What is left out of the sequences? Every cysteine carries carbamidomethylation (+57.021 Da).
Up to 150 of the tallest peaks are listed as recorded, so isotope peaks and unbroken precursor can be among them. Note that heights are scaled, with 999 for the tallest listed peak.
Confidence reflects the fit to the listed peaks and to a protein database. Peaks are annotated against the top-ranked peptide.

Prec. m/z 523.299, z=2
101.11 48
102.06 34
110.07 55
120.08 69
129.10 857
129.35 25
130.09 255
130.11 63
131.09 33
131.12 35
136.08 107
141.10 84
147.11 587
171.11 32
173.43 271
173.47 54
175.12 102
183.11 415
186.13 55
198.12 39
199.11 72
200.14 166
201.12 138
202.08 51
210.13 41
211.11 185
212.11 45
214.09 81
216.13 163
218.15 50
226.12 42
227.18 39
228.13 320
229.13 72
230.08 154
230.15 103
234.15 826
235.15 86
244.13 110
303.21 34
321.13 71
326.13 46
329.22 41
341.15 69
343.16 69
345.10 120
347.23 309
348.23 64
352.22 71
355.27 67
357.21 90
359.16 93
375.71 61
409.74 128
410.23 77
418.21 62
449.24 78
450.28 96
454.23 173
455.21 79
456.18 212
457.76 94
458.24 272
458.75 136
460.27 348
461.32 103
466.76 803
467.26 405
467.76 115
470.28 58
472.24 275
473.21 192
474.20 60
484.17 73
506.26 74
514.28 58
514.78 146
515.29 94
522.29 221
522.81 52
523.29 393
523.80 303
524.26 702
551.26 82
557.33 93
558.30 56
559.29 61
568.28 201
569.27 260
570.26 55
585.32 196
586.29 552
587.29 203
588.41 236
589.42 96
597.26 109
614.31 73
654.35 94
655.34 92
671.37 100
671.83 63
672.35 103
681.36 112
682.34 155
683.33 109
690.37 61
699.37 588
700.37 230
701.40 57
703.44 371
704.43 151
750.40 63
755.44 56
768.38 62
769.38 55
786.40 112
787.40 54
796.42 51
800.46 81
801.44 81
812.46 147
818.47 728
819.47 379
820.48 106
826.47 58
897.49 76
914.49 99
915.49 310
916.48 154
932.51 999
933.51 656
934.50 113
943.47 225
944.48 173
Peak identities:
- 147.11: y1
- 234.15: y2
- 347.23: y3
- 588.41: y5
- 703.44: y6
- 352.22: y6++
- 818.47: y7
- 409.74: y7++
- 932.51: y8
- 466.76: y8++
- 228.13: b2
- 343.16: b3
- 586.29: b5
- 699.37: b6
- 812.46: b7
- 129.10: y1-H2O
- 130.09: y1-NH3
- 216.13: y2-H2O
- 329.22: y3-H2O
- 800.46: y7-H2O
- 801.44: y7-NH3
- 914.49: y8-H2O
- 915.49: y8-NH3
- 457.76: y8-H2O++
- 458.24: y8-NH3++
- 210.13: b2-H2O
- 211.11: b2-NH3
- 568.28: b5-H2O
- 569.27: b5-NH3
- 681.36: b6-H2O
- 682.34: b6-NH3
- 200.14: a2
- 671.37: a6
- 514.78: precursor-NH3++
- 183.11: internal-IS-H2O
- 201.12: internal-IS
- 202.08: internal-ND-CO
- 230.08: internal-ND
- 244.13: internal-DK
- 345.10: internal-NDD
- 355.27: internal-KLI
- 357.21: internal-DKL
- 359.16: internal-DDK
- 472.24: internal-DDKL
- 101.11: K immonium
- 130.11: y1-H2O M+1
- 131.09: y1-NH3 M+1
- 212.11: b2-NH3 M+1
- 235.15: y2 M+1
- 467.26: y8++ M+1
- 587.29: b5 M+1
- 589.42: y5 M+1
- 700.37: b6 M+1
- 819.47: y7 M+1
- 916.48: y8-NH3 M+1
- 933.51: y8 M+1
Call: INDDKLISK, probability 99%
Formula: C45H80N12O16
Theoretical neutral mass: 1044.5815 Da
Explained intensity: 64%
Bonds covered: 8 of 8
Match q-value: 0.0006
Measured neutral mass: 1044.583 Da
Stretches of unproven order: none

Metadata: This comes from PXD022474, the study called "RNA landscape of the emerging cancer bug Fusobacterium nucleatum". Biological source: Fusobacterium nucleatum subsp. nucleatum ATCC 23726. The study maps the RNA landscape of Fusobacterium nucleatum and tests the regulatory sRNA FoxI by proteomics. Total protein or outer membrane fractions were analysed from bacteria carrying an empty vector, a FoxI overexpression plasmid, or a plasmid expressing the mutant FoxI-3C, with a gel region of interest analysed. Recorded for this sample: strain: ATCC 23726. Proteolysis: trypsin. Data were collected with HCD fragmentation on Orbitrap Fusion.